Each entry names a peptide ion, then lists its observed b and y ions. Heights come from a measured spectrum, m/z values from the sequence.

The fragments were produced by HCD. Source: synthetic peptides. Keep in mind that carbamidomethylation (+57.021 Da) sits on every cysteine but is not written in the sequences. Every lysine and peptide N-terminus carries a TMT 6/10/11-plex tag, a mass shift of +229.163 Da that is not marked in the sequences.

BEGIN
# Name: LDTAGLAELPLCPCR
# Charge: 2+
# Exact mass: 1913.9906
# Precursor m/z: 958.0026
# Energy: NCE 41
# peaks
(175.119,57) [y1]
(343.254,51) [b1]
(432.202,32) [y3]
(458.231,5) [y7 2+]
(458.281,100) [b2]
(559.329,27) [b3]
(592.233,12) [y4]
(630.366,22) [b4]
(687.387,53) [b5]
(800.472,41) [b6]
(802.370,39) [y6]
(871.509,37) [b7]
(915.454,35) [y7]
(1000.551,54) [b8]
(1044.496,7) [y8]
(1113.635,14) [b9]
(1115.534,10) [y9]
(1228.618,8) [y10]
(1285.639,12) [y11]
(1356.676,13) [y12]
(1457.724,24) [y13]
(1572.751,8) [y14]
END

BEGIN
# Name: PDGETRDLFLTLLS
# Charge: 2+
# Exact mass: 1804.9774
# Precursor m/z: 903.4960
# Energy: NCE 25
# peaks
(332.218,2) [y3]
(433.266,2) [y4]
(442.250,16) [b2]
(500.749,3) [b7 2+]
(557.291,2) [b8 2+]
(628.314,6) [b4]
(630.825,2) [b9 2+]
(687.367,7) [b10 2+]
(737.891,16) [b11 2+]
(794.433,53) [b12 2+]
(850.975,100) [b13 2+]
(1000.490,4) [b7]
(1178.678,2) [y10]
(1364.742,8) [y12]
END

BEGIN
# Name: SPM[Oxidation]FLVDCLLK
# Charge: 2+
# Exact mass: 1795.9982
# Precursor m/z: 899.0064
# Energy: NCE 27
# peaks
(317.202,100) [b1]
(376.276,67) [y1]
(740.909,67) [y10 2+]
(762.474,67) [y4]
(877.501,33) [y5]
END

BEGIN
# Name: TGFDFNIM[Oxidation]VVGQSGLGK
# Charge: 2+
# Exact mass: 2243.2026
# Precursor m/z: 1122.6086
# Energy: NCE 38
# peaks
(331.218,24) [b1]
(376.276,40) [y1]
(388.239,15) [b2]
(433.297,49) [y2]
(535.308,16) [b3]
(537.329,2) [y9 2+]
(546.381,16) [y3]
(603.403,32) [y4]
(650.335,100) [b4]
(690.435,34) [y5]
(797.403,18) [b5]
(818.493,9) [y6]
(875.515,61) [y7]
(911.446,66) [b6]
(974.583,30) [y8]
(1024.530,30) [b7]
(1073.652,13) [y9]
(1171.566,6) [b8]
END

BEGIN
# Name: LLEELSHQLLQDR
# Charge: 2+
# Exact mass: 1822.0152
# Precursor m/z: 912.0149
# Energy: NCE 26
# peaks
(175.119,100) [y1]
(290.146,12) [y2]
(343.254,72) [b1]
(418.204,12) [y3]
(456.338,48) [b2]
(531.289,15) [y4]
(585.381,39) [b3]
(590.332,7) [b8 2+]
(644.373,17) [y5]
(646.874,8) [b9 2+]
(703.416,8) [b10 2+]
(714.424,34) [b4]
(740.891,9) [y12 2+]
(767.446,10) [b11 2+]
(772.431,18) [y6]
(824.959,16) [b12 2+]
(827.508,34) [b5]
(909.490,20) [y7]
(914.540,21) [b6]
(996.522,36) [y8]
(1051.599,13) [b7]
(1109.606,26) [y9]
(1238.649,30) [y10]
(1292.741,13) [b9]
(1367.691,38) [y11]
(1405.825,13) [b10]
(1480.775,44) [y12]
(1533.884,6) [b11]
(1648.911,59) [b12]
END